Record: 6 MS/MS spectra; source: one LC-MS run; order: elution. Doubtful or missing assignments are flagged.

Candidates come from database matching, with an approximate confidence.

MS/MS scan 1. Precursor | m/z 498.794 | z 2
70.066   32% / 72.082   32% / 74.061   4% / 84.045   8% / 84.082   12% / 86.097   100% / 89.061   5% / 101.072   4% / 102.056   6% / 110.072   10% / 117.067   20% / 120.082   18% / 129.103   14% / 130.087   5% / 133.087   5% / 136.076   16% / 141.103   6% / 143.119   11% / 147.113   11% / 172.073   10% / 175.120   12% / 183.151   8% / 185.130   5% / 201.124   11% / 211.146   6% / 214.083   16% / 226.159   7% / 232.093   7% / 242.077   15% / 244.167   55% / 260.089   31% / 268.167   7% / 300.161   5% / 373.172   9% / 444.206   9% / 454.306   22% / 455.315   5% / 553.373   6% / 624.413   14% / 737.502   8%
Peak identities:
147.113 y1
244.167 y2
454.306 y4
553.373 y5
624.413 y6
737.502 y7
260.089 b2
373.172 b3
444.206 b4
129.103 y1-H2O
130.087 y1-NH3
242.077 b2-H2O
117.067 a1
232.093 a2
183.151 int PI-CO
185.130 int IA
211.146 int PI
268.167 int AVP
70.066 imm. P
72.082 imm. V
84.082 imm. K-NH3
86.097 imm. L/I
Possible peptides:
1) [+57.0215]-SDIAVPIPK (70%)
2) none of these (30%)

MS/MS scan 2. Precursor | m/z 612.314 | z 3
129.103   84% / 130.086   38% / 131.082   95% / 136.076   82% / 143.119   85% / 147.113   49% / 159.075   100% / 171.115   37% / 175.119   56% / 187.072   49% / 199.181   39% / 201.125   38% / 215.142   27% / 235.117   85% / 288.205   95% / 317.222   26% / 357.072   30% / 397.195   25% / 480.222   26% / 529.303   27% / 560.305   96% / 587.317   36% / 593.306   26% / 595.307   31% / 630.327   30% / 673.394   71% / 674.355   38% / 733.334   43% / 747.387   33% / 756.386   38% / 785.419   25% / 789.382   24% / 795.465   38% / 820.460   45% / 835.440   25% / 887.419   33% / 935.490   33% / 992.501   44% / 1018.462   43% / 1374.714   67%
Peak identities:
147.113 y1
480.222 y4
593.306 y5
835.440 y7
187.072 b2
529.303 b5
887.419 b8
129.103 y1-H2O
130.086 y1-NH3
159.075 a2
Possible peptides:
1) D[+14.0157]GKTLNDELEIIEGM[+15.9949]K (20%)
2) DGK[+14.0157]TLNDELEIIEGM[+15.9949]K (15%)
3) none of these (65%)

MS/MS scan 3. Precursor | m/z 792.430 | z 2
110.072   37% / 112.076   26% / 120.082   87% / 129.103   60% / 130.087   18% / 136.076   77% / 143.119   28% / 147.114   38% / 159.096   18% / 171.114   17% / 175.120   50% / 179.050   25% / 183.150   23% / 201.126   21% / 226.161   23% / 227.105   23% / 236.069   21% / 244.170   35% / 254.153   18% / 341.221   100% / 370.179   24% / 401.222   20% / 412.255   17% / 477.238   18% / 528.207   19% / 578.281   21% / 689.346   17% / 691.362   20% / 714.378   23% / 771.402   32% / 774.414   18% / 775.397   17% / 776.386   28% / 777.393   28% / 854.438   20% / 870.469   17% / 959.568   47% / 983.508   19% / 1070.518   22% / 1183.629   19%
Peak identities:
147.114 y1
244.170 y2
341.221 y3
412.255 y4
983.508 y9
1183.629 y11
714.378 y13++
254.153 b2
401.222 b3
130.087 y1-NH3
578.281 b10-NH3++
129.103 a1
226.161 a2
477.238 int FSIE
120.082 imm. F
Possible peptides:
1) K[+27.9949]PFSIEDVEVAPPK (85%)
2) none of these (15%)

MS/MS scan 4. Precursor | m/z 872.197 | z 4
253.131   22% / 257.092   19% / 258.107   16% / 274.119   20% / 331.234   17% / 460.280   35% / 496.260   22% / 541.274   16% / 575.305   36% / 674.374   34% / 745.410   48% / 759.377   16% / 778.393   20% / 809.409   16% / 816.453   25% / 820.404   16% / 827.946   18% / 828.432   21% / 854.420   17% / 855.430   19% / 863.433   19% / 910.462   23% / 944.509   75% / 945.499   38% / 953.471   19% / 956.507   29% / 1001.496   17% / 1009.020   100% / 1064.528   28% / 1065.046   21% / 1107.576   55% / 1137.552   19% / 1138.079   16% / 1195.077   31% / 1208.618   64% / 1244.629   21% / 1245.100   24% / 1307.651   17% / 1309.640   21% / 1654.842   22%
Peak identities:
331.234 y3
460.280 y4
575.305 y5
674.374 y6
745.410 y7
816.453 y8
944.509 y10
1107.576 y11
1208.618 y12
827.946 y16++
1009.020 y19++
1244.629 y23++
953.471 y26+++
274.119 b2
541.274 b5
258.107 int QE
Possible peptides:
1) WSGPLSLQEVDEQPQHPLHVTYAGAAVDELGK[+14.0157] (25%)
2) WSGPLSLQEVDEQPQHPLHVTYAGAAVDE[+14.0157]LGK (10%)
3) none of these (65%)

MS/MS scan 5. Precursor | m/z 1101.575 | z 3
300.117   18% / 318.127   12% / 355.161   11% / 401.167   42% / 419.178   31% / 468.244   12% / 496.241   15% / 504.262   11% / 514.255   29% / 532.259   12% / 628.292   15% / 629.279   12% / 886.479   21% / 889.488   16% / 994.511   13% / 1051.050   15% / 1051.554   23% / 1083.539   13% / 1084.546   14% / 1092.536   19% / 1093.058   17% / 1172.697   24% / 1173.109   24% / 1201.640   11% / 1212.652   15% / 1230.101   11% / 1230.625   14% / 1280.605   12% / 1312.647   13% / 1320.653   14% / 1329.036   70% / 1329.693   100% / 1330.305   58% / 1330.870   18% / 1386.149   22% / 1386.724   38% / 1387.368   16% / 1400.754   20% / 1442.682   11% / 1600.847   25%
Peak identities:
1400.754 y14
1600.847 y16
994.511 y19++
1051.050 y20++
318.127 b3
419.178 b4
532.259 b5
1320.653 y26-NH3++
300.117 b3-H2O
401.167 b4-H2O
514.255 b5-H2O
628.292 b6-H2O
629.279 b6-NH3
504.262 a5
1051.554 y20++ M+1
Possible peptides:
1) TSETINPTDGSVIC[+57.0215]QVSLAQVTDVDK[+14.0157]AVAAAK (20%)
2) TSETINPTDGSVIC[+57.0215]QVSLAQVTD[+14.0157]VDKAVAAAK (5%)
3) TSETINPTDGSVIC[+57.0215]QVSLAQVTDVD[+14.0157]KAVAAAK (5%)
4) none of these (70%)

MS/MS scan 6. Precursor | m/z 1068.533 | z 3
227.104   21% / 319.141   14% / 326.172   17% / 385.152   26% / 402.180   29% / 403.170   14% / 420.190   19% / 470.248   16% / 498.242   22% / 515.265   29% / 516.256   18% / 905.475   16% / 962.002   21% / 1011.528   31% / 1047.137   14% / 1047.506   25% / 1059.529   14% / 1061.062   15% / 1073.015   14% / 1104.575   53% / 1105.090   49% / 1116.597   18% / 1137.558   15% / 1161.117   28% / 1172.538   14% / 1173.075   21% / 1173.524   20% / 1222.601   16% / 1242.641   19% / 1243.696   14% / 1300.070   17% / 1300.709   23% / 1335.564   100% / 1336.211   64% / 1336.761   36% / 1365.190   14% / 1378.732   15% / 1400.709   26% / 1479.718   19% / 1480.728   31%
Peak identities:
962.002 y16++
1011.528 y17++
1061.062 y18++
1104.575 y19++
1161.117 y20++
1242.641 y21++
Possible peptides:
1) M[+15.9949]PC[+57.0215]AEDYLSVVLNQLC[+57.0215]VLHEK[+14.0157]TPVSDR (20%)
2) M[+15.9949]PC[+57.0215]AEDYLSVVLNQLC[+57.0215]VLHE[+14.0157]KTPVSDR (5%)
3) MP[+15.9949]C[+57.0215]AEDYLSVVLNQLC[+57.0215]VLHE[+14.0157]KTPVSDR (5%)
4) M[+15.9949]PC[+57.0215]AEDYLSVVLNQLC[+57.0215]VLHEKTPVSD[+14.0157]R (5%)
5) none of these (65%)

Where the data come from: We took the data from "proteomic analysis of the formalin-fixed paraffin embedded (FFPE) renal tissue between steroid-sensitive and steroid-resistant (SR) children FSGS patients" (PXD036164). Derived from Homo sapiens. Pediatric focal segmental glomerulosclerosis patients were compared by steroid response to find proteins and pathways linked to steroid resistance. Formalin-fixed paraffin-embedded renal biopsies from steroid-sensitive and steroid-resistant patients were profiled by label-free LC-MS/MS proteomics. Sample conditions: material: kidney biopsy, formalin-fixed paraffin-embedded; clinical group: focal segmental glomerulosclerosis (children). Digest: trypsin. The spectra come from Q Exactive HF, and fragmentation was by HCD.